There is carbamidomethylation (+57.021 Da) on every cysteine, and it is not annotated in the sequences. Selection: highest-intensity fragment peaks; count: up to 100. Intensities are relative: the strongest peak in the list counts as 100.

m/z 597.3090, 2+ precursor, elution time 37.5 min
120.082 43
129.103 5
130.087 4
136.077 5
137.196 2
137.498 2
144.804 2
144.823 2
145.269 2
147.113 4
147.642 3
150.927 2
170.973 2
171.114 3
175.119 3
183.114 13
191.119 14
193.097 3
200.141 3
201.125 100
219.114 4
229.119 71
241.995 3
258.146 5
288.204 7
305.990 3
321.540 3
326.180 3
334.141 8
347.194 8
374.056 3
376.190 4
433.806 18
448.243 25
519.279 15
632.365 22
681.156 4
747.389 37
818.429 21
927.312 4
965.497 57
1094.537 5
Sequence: VEFADLATAEK
P(correct): 99%
Mods: none; Molecular formula: C53H84N12O19; Explained intensity: 82%; Organism: Homo sapiens; Measured neutral mass: 1192.603 Da; Stretches of unproven order: A9-E10
Peak annotations:
120.082  immonium F
129.103  y1-18
130.087  y1-17
147.113  y1
191.119  internal FA-28
201.125  a2
219.114  internal FA
229.119  b2
258.146  y2-18
334.141  internal FAD
347.194  y3
376.190  b3
448.243  y4
519.279  y5
632.365  y6
747.389  y7
818.429  y8
965.497  y9
1094.537  y10

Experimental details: Material from Homo sapiens was analysed. Fragmentation = HCD.